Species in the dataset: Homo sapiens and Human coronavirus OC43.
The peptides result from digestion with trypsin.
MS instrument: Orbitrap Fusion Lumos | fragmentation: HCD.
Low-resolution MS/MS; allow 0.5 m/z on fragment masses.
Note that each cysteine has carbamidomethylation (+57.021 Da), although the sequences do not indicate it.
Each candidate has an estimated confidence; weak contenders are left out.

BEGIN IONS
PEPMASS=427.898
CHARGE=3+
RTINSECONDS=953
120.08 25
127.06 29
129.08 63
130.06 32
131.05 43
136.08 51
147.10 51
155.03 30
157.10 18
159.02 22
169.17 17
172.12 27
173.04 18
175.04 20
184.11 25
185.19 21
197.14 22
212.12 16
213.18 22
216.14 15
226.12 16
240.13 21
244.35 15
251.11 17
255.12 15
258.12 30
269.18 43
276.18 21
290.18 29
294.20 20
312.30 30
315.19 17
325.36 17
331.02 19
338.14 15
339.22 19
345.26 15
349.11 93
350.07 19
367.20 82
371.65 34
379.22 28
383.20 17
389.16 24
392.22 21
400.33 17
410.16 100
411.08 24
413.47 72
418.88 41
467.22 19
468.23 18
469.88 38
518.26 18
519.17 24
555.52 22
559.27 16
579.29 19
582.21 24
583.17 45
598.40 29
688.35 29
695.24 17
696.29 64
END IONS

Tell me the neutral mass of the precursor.
1280.672 Da, from (m/z − 1.00728) × 3.

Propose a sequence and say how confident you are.
#1 GNTALHEAVIEK (prob. 0.99)

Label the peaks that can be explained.
129.08 = y_1-H2O, 147.10 = y_1, 172.12 = b_2, 255.12 = b_3-H2O, 276.18 = y_2, 389.16 = y_3, 413.47 = y_7²⁺, 469.88 = y_8²⁺, 559.27 = y_5, 688.35 = y_6

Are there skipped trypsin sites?
Missed cleavages: none.

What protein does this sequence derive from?
Ankyrin repeat domain-containing protein 27 (ANKRD27, Q96NW4, Homo sapiens), residues 843 to 854.

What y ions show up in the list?
y1, y2, y3, y5, y6, y7 and y8.

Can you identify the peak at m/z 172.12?
The peak at m/z 172.12 is b_2: the first 2 residues (GN), charge 1+.